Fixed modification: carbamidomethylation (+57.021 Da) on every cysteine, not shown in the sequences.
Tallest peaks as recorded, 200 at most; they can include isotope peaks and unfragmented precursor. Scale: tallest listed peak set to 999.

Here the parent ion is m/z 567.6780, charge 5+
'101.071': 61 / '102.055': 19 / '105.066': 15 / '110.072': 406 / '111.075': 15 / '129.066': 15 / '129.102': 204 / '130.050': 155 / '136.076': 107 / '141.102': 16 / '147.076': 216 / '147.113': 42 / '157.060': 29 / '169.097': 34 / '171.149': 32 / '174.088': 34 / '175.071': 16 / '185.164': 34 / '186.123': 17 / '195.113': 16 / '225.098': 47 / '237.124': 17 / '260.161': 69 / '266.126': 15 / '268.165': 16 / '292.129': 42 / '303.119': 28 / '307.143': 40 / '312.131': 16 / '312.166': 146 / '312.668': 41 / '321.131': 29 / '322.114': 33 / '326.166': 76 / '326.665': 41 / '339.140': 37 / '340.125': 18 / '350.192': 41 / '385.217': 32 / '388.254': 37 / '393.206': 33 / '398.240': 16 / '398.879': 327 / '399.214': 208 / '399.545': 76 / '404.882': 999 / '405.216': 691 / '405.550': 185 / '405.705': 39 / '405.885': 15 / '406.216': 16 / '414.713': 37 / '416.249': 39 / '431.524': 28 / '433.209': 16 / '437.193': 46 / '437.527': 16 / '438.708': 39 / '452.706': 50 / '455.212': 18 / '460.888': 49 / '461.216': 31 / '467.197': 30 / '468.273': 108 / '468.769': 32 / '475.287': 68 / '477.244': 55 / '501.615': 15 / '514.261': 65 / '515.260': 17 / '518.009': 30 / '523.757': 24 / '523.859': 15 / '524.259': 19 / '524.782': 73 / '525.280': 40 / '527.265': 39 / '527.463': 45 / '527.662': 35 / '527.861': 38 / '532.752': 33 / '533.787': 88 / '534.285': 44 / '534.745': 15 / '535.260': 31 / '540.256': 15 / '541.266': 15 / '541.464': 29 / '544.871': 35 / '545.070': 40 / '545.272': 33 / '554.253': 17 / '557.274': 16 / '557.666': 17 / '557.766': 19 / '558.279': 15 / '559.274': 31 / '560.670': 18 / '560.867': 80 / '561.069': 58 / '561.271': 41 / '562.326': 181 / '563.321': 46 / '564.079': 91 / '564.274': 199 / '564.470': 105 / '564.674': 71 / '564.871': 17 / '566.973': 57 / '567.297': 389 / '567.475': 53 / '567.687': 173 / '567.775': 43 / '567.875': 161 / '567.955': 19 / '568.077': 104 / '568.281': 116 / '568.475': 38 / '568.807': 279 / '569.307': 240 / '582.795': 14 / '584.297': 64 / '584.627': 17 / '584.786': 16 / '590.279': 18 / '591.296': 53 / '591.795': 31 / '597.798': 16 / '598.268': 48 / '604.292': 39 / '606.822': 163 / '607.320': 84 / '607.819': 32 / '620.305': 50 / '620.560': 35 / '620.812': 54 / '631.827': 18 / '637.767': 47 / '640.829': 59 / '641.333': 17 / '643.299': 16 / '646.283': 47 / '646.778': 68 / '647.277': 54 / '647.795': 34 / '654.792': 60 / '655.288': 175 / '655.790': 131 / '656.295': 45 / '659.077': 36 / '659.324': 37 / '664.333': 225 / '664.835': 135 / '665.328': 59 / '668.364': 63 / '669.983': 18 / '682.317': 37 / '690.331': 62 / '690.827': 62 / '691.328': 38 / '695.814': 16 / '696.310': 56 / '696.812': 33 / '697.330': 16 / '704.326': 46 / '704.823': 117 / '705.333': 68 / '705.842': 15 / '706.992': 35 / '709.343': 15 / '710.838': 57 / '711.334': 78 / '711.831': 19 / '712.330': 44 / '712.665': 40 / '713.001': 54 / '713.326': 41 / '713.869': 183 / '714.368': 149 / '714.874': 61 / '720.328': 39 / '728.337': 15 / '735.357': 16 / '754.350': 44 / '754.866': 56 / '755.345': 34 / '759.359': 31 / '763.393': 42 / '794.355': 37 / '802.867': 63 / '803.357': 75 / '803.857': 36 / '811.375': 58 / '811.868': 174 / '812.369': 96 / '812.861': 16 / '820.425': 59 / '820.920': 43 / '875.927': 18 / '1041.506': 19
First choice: NSHQN[+0.9840]KGHYQNVVDVREEHSSKLQ
Probability: 0.50
Could also be: N[+0.9840]SHQNKGHYQNVVDVREEHSSKLQ 0.25; NSHQ[+0.9840]NKGHYQNVVDVREEHSSKLQ 0.20
Same sequence; the site is what is uncertain.
Neutral mass: 2833.354 Da
What each peak is (top candidate):
404.88 → y10^3
405.22 → y10^3 13C
110.07 → imm. H
664.33 → y11^2
147.08 → y1
564.27 → p-17^5
405.55 → y10^3 13C2
713.87 → y12^2
562.33 → y5
655.29 → b11^2
811.87 → b14^2
606.82 → y10^2
130.05 → y1-17
714.37 → y12^2 13C
664.84 → y11^2 13C
655.79 → b11^2 13C
704.82 → b12^2
136.08 → imm. Y
564.47 → p-17^5 13C
812.37 → b14^2 13C
564.08 → p-18^5
607.32 → y10^2 13C
803.36 → b14-17^2
564.67 → p-17^5 13C2
260.16 → y2
646.78 → b11-17^2
475.29 → y4
514.26 → internal VREE
802.87 → b14-18^2
101.07 → imm. Q
714.87 → y12^2 13C2
820.43 → y14^2
696.31 → b12-17^2
647.28 → b11-17^2 13C
452.71 → b8^2
598.27 → b10^2
225.10 → b4-18^2
646.28 → b11-18^2
437.19 → b11^3
527.46 → y22^5
656.30 → b11^2 13C2
754.35 → b13^2
820.92 → y14^2 13C
292.13 → internal YQ
763.39 → y13^2
350.19 → y6^2
545.07 → y23^5 13C
405.71 → y7-18^2
416.25 → internal SSKL
527.86 → y22^5 13C2
414.71 → y7^2
339.14 → b3
388.25 → y3
803.86 → b14-17^2 13C
544.87 → y23^5
527.66 → y22^5 13C
174.09 → a2
322.11 → b3-17
696.81 → b12-17^2 13C
545.27 → y23^5 13C2
607.82 → y10^2 13C2
385.22 → internal VRE
467.20 → b4
157.06 → internal SS-18
321.13 → b3-18
102.06 → imm. E
875.93 → y15-17^2
515.26 → internal VREE 13C
186.12 → internal KG
564.87 → p-17^5 13C3
175.07 → internal SS
312.13 → internal HSS
437.53 → b11^3 13C
695.81 → b12-18^2
111.08 → imm. H 13C
405.89 → y10^3 13C3
129.07 → y1-18
709.34 → p^4
266.13 → internal HQ

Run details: The specimen is from Homo sapiens. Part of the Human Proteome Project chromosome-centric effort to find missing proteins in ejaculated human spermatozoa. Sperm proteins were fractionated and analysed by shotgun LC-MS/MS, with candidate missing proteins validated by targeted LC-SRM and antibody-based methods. Sample details: material: ejaculated spermatozoa. Fragmentation by HCD.